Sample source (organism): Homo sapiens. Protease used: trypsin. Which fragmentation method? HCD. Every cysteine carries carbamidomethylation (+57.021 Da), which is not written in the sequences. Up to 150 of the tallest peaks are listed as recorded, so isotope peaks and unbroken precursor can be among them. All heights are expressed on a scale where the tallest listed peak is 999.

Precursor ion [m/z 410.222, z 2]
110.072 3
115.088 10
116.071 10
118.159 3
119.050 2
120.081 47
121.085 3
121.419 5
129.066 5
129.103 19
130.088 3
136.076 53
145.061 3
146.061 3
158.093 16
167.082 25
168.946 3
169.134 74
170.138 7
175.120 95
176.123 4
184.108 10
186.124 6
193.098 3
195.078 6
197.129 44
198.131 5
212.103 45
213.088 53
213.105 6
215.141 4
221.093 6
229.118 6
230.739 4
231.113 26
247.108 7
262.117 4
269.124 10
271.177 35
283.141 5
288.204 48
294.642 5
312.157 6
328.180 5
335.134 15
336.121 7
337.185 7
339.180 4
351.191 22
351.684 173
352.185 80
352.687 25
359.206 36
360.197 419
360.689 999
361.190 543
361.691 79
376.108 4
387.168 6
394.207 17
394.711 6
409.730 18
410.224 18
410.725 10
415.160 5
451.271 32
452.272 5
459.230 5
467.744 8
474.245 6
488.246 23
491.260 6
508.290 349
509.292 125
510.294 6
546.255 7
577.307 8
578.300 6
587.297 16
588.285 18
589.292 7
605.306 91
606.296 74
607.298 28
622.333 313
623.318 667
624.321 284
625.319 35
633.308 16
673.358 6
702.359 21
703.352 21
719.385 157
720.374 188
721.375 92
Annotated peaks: y1 175.120 | y2 288.204 | y3 451.271 | y4 508.290 | y5 623.318 | y6 720.374 | y6^2+ 360.689 | b2 197.129 | b3 312.157 | y1-NH3 158.093 | y2-NH3 271.177 | y4-NH3 491.260 | y5-NH3 606.296 | y6-NH3 703.352 | a2 169.134 | parent^2+ 410.224 | internal GY-CO 193.098 | internal PN(deam) 213.088 | internal GY 221.093 | internal N(deam)GY 336.121 | internal PN(deam)GYL 546.255 | immonium Y 136.076 | a2 isotope 170.138 | y1 isotope 176.123 | b2 isotope 198.131 | y6^2+ isotope 361.190 | y6^2+ 2nd isotope 361.691 | parent^2+ isotope 410.725 | y3 isotope 452.272 | y4 isotope 509.292 | y4 2nd isotope 510.294 | y5-NH3 isotope 607.298 | y5 isotope 624.321 | y5 2nd isotope 625.319 | y6 isotope 721.375
Best candidate: VPN(deam)GYLR
Estimated probability: 99%
Could also be: n/a
Backbone bonds with an ion: 6 of 6
Protein: Tartrate-resistant acid phosphatase type 5 (ACP5, P13686)
Residues the ladder does not order: none